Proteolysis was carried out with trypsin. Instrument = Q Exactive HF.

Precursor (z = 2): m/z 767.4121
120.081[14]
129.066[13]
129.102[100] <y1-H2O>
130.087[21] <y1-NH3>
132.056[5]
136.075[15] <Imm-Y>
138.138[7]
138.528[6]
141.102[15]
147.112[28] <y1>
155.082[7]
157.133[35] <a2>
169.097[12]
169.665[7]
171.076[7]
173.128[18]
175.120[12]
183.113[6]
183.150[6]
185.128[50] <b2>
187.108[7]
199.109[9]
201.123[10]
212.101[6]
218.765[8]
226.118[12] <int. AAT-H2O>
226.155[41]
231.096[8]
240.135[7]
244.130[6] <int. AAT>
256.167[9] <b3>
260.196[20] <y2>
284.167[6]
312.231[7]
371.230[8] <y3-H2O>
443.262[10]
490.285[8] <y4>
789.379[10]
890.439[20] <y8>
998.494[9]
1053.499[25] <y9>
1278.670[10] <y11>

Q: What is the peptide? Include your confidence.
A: ALAPKYEEAATELK
Confidence: very strong, 99%

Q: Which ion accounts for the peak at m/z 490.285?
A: m/z 490.285 is identified as y4, representing the last 4 residues (TELK), charge 1+.

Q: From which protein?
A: Protein disulfide-isomerase (pdiA, Q12730, Aspergillus niger), residues 59 to 72 (shared; other genes: 8).